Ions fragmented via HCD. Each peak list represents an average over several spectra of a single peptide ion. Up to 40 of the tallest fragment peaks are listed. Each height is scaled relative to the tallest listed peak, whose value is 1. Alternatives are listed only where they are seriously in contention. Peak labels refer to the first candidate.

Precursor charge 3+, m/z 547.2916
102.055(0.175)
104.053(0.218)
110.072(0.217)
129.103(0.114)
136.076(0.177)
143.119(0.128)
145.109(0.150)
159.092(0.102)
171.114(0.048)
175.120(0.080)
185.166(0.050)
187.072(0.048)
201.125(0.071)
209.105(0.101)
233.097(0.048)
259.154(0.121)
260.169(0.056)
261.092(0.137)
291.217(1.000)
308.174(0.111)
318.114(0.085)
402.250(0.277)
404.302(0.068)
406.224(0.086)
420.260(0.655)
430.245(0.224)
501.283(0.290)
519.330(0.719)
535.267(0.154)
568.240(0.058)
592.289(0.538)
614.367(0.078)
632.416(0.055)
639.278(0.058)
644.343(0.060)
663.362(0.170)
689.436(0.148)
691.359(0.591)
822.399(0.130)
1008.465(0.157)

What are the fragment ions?
291.217: y1
420.260: y2
519.330: y3
260.169: y3++
632.416: y4
689.436: y5
259.154: b1
406.224: b2
535.267: b3
592.289: b4
691.359: b5
822.399: b6
1008.465: b8
402.250: y2-H2O
663.362: a5
143.119: internal GI-CO
171.114: internal GI
187.072: internal EG
233.097: internal ME-CO
261.092: internal ME
318.114: internal MEG
102.055: Imm-E
104.053: Imm-M
145.109: intact tag

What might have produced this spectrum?
1. [iTRAQ4plex]-NFEGVMEGIVEK[iTRAQ4plex] (firm)